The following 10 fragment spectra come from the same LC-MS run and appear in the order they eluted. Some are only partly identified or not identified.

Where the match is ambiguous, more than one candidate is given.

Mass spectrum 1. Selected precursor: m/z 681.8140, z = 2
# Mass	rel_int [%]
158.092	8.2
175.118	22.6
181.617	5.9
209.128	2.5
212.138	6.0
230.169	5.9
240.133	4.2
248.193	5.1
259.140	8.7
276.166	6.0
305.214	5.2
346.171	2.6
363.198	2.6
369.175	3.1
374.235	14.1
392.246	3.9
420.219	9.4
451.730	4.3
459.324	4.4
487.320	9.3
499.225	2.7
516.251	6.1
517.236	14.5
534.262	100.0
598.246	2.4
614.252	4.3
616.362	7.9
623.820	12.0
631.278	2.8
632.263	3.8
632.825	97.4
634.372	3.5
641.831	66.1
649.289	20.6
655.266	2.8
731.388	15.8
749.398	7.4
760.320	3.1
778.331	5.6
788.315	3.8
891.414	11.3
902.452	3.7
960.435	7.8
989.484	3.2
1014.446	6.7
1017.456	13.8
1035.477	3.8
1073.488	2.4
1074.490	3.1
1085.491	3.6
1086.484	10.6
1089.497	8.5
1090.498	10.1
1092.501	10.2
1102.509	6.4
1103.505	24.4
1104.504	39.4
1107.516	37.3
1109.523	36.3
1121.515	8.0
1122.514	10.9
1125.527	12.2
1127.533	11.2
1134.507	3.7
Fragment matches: y1 = 175.118 | y2 = 276.166 | y3 = 363.198 | y4 = 420.219 | y5 = 534.262 | y6 = 649.289 | y7 = 778.331 | y8 = 891.414 | y1-17 = 158.092 | y2-17 = 259.140 | y3-17 = 346.171 | y5-18 = 516.251 | y5-17 = 517.236 | y6-18 = 631.278 | y6-17 = 632.263 | y7-18 = 760.320 | b2-98 = 487.320 | b3-98 = 616.362 | b4-98 = 731.388 | b6-98 = 902.452 | b7-98 = 989.484 | parent-98^2 = 632.825 | intact tag = 305.214
What it could be:
1. (+304.21)-S(+79.97)LEDNGSTR | very strong
Monoisotopic mass: 1361.6149 Da
Precursor error: -1.1 ppm
Order not fixed by the main ion series: none

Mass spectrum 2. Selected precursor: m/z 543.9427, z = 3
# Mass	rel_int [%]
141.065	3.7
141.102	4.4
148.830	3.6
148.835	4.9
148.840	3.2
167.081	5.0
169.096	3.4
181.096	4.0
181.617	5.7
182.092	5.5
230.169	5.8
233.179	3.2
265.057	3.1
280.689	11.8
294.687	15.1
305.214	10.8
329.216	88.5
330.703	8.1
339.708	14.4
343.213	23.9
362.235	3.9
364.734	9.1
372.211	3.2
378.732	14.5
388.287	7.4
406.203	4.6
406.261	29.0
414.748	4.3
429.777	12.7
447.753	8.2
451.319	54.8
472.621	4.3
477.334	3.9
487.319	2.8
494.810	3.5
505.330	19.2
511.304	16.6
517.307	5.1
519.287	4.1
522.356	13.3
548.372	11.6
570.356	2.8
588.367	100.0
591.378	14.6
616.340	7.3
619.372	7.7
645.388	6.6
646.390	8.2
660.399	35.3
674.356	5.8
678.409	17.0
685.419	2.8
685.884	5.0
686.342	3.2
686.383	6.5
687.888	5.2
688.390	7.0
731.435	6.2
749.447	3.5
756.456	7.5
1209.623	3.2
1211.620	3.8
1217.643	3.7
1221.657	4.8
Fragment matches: y1 = 451.319 | y2 = 522.356 | b1 = 406.261 | b2 = 505.330 | b3 = 686.342 | y3-98 = 591.378 | y4-98 = 678.409 | y4-98^2 = 339.708 | y5-98 = 749.447 | b2-18 = 487.319 | b3-98 = 588.367 | b4-98 = 685.419 | b5-98 = 756.456 | a2 = 477.334 | intact tag = 305.214
What it could be:
1. (+304.21)-TVT(+79.97)PASS(+79.97)AK(+304.21) | strong
Monoisotopic mass: 1628.8073 Da
Precursor error: -0.6 ppm
Order not fixed by the main ion series: P4-S7

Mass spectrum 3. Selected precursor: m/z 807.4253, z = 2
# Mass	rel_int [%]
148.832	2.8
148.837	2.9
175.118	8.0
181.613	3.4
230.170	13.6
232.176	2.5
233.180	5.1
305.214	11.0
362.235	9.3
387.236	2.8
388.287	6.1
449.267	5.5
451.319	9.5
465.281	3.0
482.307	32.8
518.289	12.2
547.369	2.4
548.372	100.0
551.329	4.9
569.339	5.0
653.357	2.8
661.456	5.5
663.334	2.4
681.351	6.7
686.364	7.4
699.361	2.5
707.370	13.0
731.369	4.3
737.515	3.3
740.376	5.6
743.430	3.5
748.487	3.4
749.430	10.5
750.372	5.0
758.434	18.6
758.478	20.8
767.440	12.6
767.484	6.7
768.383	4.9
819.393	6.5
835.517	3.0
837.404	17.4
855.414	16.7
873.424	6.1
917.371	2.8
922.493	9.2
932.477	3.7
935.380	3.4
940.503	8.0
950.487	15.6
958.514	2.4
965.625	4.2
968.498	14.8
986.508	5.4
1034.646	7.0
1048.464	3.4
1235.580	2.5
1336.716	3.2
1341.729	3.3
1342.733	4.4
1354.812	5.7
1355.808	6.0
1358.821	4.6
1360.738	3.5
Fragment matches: y1 = 451.319 | y2 = 548.372 | y3 = 661.456 | y4 = 748.487 | y5 = 835.517 | b1 = 362.235 | b2 = 449.267 | y8-17 = 1235.580 | b3-98 = 518.289 | b4-98 = 681.351 | b5-98 = 768.383 | b6-98 = 855.414 | b6-18 = 935.380 | b7-98 = 968.498 | b7-18 = 1048.464 | parent-98^2 = 758.434 | intact tag = 305.214
What it could be:
1. (+304.21)-GSS(+79.97)YSSIPK(+304.21) | moderate
2. (+304.21)-GSSYS(+79.97)SIPK(+304.21) | very weak
The peaks do not settle the modification site.

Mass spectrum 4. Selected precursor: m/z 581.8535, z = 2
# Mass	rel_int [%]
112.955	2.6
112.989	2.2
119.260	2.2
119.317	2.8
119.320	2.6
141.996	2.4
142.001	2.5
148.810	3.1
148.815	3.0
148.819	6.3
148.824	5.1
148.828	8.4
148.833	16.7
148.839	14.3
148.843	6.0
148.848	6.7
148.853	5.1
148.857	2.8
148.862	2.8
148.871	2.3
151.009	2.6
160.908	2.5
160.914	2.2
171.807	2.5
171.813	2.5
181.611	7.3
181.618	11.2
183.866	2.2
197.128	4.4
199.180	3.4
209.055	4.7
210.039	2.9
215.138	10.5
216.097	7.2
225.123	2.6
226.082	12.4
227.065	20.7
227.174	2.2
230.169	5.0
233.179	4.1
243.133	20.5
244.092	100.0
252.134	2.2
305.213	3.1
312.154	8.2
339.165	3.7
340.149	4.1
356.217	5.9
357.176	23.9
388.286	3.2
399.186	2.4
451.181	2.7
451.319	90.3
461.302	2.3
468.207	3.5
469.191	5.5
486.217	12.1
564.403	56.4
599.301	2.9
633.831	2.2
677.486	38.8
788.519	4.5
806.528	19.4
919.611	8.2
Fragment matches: y1 = 451.319 | y2 = 564.403 | y3 = 677.486 | b5 = 486.217 | b6 = 599.301 | b5-18 = 468.207 | intact tag = 305.213
What it could be:
1. (+42.01)-ADSGLLLK(+304.21) | strong
Monoisotopic mass: 1161.6930 Da
Precursor error: -0.5 ppm
Order not fixed by the main ion series: A1-L5

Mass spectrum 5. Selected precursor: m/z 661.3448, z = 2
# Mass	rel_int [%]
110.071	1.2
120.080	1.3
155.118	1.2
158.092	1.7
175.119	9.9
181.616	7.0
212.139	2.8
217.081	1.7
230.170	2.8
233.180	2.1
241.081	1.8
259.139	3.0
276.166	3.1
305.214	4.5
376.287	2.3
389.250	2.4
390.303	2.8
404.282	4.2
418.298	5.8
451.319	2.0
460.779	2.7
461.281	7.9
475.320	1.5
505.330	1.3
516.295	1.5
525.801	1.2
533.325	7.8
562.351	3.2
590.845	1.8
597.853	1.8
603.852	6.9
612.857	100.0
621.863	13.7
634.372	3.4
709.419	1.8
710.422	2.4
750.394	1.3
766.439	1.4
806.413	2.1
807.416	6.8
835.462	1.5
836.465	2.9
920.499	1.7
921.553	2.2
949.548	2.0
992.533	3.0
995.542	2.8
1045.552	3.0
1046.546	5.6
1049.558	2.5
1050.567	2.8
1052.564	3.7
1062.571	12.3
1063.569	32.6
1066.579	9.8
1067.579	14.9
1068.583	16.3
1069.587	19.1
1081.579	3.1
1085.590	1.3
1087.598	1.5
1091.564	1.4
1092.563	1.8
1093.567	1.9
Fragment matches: y1 = 175.119 | y2 = 276.166 | y3 = 389.250 | b1 = 418.298 | b2 = 475.320 | b3 = 562.351 | b4 = 709.419 | b5 = 766.439 | y1-17 = 158.092 | y2-17 = 259.139 | y8-98 = 806.413 | b6-98 = 835.462 | a1 = 390.303 | immonium F = 120.080 | intact tag = 305.214
What it could be:
1. (+304.21)-LGSFGS(+79.97)ITR | strong
Monoisotopic mass: 1320.6764 Da
Precursor error: -1.0 ppm
Order not fixed by the main ion series: none

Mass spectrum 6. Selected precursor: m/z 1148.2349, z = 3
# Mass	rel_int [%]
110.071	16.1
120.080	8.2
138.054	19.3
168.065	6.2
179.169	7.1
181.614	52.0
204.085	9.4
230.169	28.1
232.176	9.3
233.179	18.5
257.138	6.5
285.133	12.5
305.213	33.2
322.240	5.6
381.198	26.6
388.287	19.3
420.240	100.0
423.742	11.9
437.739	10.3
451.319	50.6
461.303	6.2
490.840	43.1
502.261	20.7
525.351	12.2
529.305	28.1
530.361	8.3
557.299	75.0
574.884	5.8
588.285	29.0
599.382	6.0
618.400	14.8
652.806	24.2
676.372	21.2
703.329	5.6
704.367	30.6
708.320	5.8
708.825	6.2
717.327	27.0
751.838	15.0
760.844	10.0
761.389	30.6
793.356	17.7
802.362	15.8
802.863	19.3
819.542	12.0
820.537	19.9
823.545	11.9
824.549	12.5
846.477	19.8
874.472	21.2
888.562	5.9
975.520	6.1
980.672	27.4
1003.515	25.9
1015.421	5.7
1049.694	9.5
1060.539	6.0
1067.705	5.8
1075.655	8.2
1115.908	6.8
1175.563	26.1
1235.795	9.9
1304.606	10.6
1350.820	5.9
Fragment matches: y1 = 451.319 | y3 = 980.672 | y3^2 = 490.840 | b1 = 420.240 | b2 = 557.299 | b3 = 704.367 | b4 = 761.389 | b4^2 = 381.198 | b5 = 874.472 | b5^2 = 437.739 | b6 = 1003.515 | b6^2 = 502.261 | b7 = 1060.539 | b8 = 1175.563 | b8^2 = 588.285 | b9 = 1304.606 | b9^2 = 652.806 | b10^2 = 717.327 | b11^2 = 760.844 | y4-98 = 1049.694 | y4-98^2 = 525.351 | y5-98^2 = 574.884 | y6-98 = 1235.795 | y6-98^2 = 618.400 | y7-98 = 1350.820 | b10-18^2 = 708.320 | b11-18^2 = 751.838 | b12-18^2 = 802.362 | a2 = 529.305 | a3 = 676.372 | a5 = 846.477 | a6 = 975.520 | int. HF-28 = 257.138 | int. HF = 285.133 | int. PK(+304.21) = 530.361 | immonium H = 110.071 | immonium F = 120.080 | intact tag = 305.213 | b10-18^2 isotope = 708.825 | b12-18^2 isotope = 802.863
What it could be:
1. (+304.21)-DHFGLEGDEESTMLEDSVS(+79.97)PK(+304.21)K(+304.21) | strong
Monoisotopic mass: 3441.6833 Da
Precursor error: -0.1 ppm
Order not fixed by the main ion series: T12-S19, P20-K21

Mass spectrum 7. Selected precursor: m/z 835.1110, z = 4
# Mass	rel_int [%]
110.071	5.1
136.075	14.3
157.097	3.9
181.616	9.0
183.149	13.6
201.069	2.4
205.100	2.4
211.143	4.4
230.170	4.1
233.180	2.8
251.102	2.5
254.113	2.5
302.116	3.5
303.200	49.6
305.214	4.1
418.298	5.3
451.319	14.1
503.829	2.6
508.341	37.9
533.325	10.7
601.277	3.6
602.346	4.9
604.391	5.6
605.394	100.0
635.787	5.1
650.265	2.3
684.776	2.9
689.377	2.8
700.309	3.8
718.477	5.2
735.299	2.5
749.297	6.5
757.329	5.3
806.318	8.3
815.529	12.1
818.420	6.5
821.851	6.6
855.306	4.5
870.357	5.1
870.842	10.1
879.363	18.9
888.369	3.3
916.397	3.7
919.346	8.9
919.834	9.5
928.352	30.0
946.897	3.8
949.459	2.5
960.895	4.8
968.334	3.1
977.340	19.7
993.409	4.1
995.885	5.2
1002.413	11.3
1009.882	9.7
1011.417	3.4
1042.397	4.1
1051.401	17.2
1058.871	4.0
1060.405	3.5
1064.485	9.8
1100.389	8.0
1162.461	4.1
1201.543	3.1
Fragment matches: y1 = 451.319 | y2 = 508.341 | y3 = 605.394 | y3^2 = 303.200 | y4 = 718.477 | y5 = 815.529 | b1 = 418.298 | b2 = 533.325 | b5 = 916.397 | b7 = 1162.461 | b8^2 = 650.265 | b11^2 = 855.306 | b12^2 = 919.834 | b13^2 = 977.340 | b14^2 = 1058.871 | b3-98 = 602.346 | b4-98 = 689.377 | b5-98 = 818.420 | b6-98 = 949.459 | b7-98 = 1064.485 | b8-98 = 1201.543 | b8-98^2 = 601.277 | b9-98^2 = 684.776 | b10-98^2 = 749.297 | b11-98^2 = 806.318 | b12-98^2 = 870.842 | b13-98^2 = 928.352 | b13-18^2 = 968.334 | b14-98^2 = 1009.882 | b15-98^2 = 1060.405 | b15-18^2 = 1100.389 | int. PL-28 = 183.149 | int. PL = 211.143 | immonium H = 110.071 | immonium Y = 136.075 | intact tag = 305.214
What it could be:
1. (+304.21)-LDS(+79.97)SEMDHS(+79.97)ENEDYTMSSPLPGK(+304.21) | strong
2. (+304.21)-LDSS(+79.97)EMDHS(+79.97)ENEDYTMSSPLPGK(+304.21) | very weak
The peaks do not settle the modification site.
Monoisotopic mass: 3336.4102 Da
Precursor error: +1.4 ppm
Order not fixed by the main ion series: S3-E5, M6-D7, S9-N11, T15-S18

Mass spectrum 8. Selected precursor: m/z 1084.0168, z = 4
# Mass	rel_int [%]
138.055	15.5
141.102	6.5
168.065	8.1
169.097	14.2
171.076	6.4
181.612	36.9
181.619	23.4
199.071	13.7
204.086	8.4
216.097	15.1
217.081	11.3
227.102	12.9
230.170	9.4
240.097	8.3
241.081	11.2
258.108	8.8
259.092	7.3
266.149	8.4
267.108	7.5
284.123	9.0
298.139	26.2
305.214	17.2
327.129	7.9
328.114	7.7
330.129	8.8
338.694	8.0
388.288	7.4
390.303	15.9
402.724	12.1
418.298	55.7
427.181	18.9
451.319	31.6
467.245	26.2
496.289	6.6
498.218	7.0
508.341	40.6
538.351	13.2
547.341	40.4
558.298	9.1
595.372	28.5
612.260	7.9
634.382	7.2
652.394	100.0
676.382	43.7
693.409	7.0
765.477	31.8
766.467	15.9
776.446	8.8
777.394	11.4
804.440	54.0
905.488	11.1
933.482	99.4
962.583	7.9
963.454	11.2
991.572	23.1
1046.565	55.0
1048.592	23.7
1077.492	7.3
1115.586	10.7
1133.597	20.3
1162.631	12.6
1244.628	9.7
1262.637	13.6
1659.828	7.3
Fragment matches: y1 = 451.319 | y2 = 508.341 | y3 = 595.372 | y4 = 652.394 | y5 = 765.477 | y7 = 991.572 | y7^2 = 496.289 | y8 = 1048.592 | y9 = 1162.631 | b1 = 418.298 | b2 = 547.341 | b3 = 676.382 | b4 = 804.440 | b5 = 933.482 | b6 = 1046.565 | b7 = 1133.597 | b8 = 1262.637 | y4-18 = 634.382 | b7-18 = 1115.586 | b8-18 = 1244.628 | b12-98 = 1659.828 | a1 = 390.303 | a4 = 776.446 | a5 = 905.488 | int. PA-28 = 141.102 | int. PA = 169.097 | int. SE-18 = 199.071 | int. NT = 216.097 | int. SE = 217.081 | int. PE = 227.102 | int. EQ-18 = 240.097 | int. EE-18 = 241.081 | int. EQ = 258.108 | int. EE = 259.092 | int. GPE = 284.123 | int. PAE = 298.139 | int. AEE = 330.129 | int. PAEE = 427.181 | int. PAEEA = 498.218 | int. PAEEAN = 612.260 | intact tag = 305.214
What it could be:
1. (+304.21)-IEEQELSENTS(+79.97)LPAEEANGSLSEEEANGPELGSGK(+304.21) | weak
2. (+304.21)-IEEQELSENT(+79.97)SLPAEEANGSLSEEEANGPELGSGK(+304.21) | weak
3. (+304.21)-IEEQELSENTSLPAEEANGS(+79.97)LSEEEANGPELGSGK(+304.21) | very weak
4. (+304.21)-IEEQELSENTSLPAEEANGSLS(+79.97)EEEANGPELGSGK(+304.21) | very weak
The peaks do not settle the modification site.

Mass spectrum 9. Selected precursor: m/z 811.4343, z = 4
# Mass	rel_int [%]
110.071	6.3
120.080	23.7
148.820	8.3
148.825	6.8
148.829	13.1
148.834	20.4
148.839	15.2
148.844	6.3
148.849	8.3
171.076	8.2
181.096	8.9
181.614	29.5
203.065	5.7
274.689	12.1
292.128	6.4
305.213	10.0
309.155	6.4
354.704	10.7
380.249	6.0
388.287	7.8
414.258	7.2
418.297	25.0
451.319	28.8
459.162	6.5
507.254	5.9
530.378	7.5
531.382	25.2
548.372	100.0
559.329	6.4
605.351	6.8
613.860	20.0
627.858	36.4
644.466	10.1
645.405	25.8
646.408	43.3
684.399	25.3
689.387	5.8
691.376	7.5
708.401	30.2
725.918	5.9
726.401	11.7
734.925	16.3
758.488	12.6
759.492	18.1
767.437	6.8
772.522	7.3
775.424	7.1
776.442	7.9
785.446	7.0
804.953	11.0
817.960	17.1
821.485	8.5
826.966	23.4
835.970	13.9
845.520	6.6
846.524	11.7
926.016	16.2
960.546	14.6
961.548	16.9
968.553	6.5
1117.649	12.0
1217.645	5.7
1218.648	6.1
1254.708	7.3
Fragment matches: y1 = 451.319 | y2 = 548.372 | y2^2 = 274.689 | y3 = 708.401 | y3^2 = 354.704 | y4 = 821.485 | y5 = 968.553 | b1 = 418.297 | b2 = 531.382 | b3 = 644.466 | b4 = 772.522 | b8 = 1117.649 | b9 = 1254.708 | b9^2 = 627.858 | b10^2 = 684.399 | b11^2 = 734.925 | b12^2 = 785.446 | b13^2 = 835.970 | y3-17 = 691.376 | b11-18^2 = 725.918 | b12-18^2 = 776.442 | b13-18^2 = 826.966 | b15-98^2 = 926.016 | immonium H = 110.071 | immonium F = 120.080 | intact tag = 305.213
What it could be:
1. (+304.21)-LIIQSSNGHITTTPT(+79.97)PTQFLC(+57.02)PK(+304.21) | weak
2. (+304.21)-LIIQSSNGHITTT(+79.97)PTPTQFLC(+57.02)PK(+304.21) | very weak
3. (+304.21)-LIIQSSNGHIT(+79.97)TTPTPTQFLC(+57.02)PK(+304.21) | very weak
4. (+304.21)-LIIQSSNGHITT(+79.97)TPTPTQFLC(+57.02)PK(+304.21) | very weak
The peaks do not settle the modification site.

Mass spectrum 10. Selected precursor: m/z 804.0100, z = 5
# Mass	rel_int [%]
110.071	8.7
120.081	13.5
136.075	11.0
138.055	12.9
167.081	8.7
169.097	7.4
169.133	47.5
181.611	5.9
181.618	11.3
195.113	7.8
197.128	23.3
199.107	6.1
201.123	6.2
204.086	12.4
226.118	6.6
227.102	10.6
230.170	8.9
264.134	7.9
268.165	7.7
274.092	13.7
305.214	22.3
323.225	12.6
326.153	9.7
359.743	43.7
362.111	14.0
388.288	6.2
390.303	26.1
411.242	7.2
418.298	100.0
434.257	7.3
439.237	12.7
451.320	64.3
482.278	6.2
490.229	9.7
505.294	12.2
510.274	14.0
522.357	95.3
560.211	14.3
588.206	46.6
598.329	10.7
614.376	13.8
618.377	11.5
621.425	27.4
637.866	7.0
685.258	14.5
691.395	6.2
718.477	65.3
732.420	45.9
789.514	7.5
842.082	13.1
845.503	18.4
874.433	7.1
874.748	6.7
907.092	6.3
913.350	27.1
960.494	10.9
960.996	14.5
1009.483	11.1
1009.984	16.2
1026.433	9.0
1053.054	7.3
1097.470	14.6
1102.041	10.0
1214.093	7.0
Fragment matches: y1 = 451.320 | y2 = 522.357 | y3 = 621.425 | y4 = 718.477 | y4^2 = 359.743 | y5 = 789.514 | y9^2 = 614.376 | b1 = 418.298 | b15^2 = 1009.483 | b9-98^2 = 637.866 | b15-98^2 = 960.494 | a1 = 390.303 | int. AP = 169.097 | int. PV-28 = 169.133 | int. PP = 195.113 | int. PV = 197.128 | int. PE-28 = 199.107 | int. PE = 227.102 | int. APV = 268.165 | int. PPM = 326.153 | int. PPS(+79.97) = 362.111 | int. PPML = 439.237 | int. PPMLA = 510.274 | int. PPS(+79.97)PE = 588.206 | int. PPS(+79.97)PEP = 685.258 | immonium H = 110.071 | intact tag = 305.214 | b15-98^2 isotope = 960.996 | b15^2 isotope = 1009.984
What it could be:
1. (+304.21)-IPPM(+15.99)LS(+79.97)PVHVQDSTDLAPPS(+79.97)PEPPMLAPVAK(+304.21) | strong
Monoisotopic mass: 4015.0138 Da
Precursor error: -0.0 ppm
Order not fixed by the main ion series: P2-D15, L16-E22, P23-L26

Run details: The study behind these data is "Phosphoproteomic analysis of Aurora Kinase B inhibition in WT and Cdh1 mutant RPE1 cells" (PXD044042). Source species: Homo sapiens. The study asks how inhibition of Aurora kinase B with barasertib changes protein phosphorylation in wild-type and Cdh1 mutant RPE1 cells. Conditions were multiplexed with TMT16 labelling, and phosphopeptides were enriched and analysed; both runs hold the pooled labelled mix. The sample: strain: RPE1; material: cells; tmt mix: wild type and Cdh1 mutant, barasertib and untreated. The sample was digested using trypsin. Note that the data were acquired on Orbitrap Eclipse with HCD fragmentation.